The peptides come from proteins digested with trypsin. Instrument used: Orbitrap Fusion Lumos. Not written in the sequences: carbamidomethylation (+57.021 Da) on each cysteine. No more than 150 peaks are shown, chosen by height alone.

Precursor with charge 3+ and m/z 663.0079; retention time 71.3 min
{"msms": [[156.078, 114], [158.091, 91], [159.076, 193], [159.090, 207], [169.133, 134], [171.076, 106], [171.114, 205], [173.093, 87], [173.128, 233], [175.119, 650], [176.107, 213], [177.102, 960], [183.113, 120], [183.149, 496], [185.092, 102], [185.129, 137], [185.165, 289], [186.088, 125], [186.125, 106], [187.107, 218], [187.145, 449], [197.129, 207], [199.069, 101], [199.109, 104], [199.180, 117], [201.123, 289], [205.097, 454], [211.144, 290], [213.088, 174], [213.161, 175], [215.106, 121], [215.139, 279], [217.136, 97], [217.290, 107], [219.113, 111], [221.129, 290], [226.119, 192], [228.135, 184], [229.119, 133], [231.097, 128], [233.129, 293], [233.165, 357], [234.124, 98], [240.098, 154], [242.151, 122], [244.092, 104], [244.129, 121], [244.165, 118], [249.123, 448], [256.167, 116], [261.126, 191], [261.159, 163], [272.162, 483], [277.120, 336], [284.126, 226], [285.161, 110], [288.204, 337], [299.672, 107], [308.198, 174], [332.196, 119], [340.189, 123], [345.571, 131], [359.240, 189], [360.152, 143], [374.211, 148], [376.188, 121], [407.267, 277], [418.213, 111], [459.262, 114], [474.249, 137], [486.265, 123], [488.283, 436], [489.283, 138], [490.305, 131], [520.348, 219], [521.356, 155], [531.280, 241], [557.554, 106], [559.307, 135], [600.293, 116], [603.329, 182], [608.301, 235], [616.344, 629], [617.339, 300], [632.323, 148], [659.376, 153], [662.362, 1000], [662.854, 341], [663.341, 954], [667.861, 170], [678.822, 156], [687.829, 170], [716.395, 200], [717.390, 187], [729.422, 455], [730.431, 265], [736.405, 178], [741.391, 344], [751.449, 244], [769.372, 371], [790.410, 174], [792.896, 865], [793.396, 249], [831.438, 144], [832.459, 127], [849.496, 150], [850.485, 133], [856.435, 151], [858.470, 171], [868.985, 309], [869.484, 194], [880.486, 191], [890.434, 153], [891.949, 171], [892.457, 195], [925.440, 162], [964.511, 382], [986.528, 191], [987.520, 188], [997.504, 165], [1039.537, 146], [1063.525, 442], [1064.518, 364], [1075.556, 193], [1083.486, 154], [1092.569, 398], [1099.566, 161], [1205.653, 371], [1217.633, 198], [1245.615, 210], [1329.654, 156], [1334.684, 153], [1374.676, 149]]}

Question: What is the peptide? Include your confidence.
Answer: {"TGIMPIEFTLDHTGPMAR": 0.90}

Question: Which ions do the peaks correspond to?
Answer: 158.091 [y1-NH3], 159.076 [b2], 175.119 [y1], 229.119 [y4-NH3^2], 244.165 [a3], 272.162 [b3], 376.188 [y7-H2O^2], 474.249 [y4], 531.280 [y5], 632.323 [y6], 678.822 [y12-H2O^2], 687.829 [y12^2], 769.372 [y7], 792.896 [y14^2], 793.396 [y14^2 iso1], 997.504 [y9], 1245.615 [y11], 1374.676 [y12]

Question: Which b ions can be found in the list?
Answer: b2 and b3.

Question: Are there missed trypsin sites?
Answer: None present.